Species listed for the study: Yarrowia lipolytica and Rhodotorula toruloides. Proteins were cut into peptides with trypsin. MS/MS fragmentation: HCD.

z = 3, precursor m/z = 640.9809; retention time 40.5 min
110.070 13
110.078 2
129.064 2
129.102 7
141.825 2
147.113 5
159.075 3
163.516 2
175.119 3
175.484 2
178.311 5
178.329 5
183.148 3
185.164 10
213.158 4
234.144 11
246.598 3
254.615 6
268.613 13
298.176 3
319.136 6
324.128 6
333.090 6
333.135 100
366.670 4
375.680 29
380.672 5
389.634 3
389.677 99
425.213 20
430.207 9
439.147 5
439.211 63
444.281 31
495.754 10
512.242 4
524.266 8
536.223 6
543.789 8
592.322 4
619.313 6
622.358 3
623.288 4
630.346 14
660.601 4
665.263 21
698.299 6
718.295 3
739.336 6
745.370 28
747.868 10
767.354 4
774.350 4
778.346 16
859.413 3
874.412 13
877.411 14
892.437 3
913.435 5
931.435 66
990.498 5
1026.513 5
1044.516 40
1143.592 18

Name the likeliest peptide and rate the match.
{"HSSSHEIVLGEN(+0.98)GEPLSK": 0.99}

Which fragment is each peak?
147.11,y1
234.14,y2
444.28,y4
630.35,y6
745.37,y7
874.41,y8
931.44,y9
1044.52,y10
1143.59,y11
892.44,y17++
536.22,b5
268.61,b5++
665.26,b6
333.14,b6++
778.35,b7
389.68,b7++
877.41,b8
439.21,b8++
990.50,b9
495.75,b9++
524.27,b10++
739.34,b14++
129.10,y1-H2O
1026.51,y10-H2O
324.13,b6-H2O++
380.67,b7-H2O++
859.41,b8-H2O
430.21,b8-H2O++
185.16,int(IV-CO)
213.16,int(IV)
298.18,int(PLS)
110.07,imm(H)

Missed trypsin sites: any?
No.

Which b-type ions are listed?
b5, b6, b7, b8, b9, b10 and b14.

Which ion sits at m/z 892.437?
The peak at m/z 892.437 is y17++: the last 17 residues (SSSHEIVLGENGEPLSK), charge 2+.

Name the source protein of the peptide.
Aspartate--tRNA ligase, cytoplasmic (AAT19DRAFT_14258, A0A2T0AB94, Rhodotorula toruloides), residues 95 to 112; number of other genes with the same peptide: 1.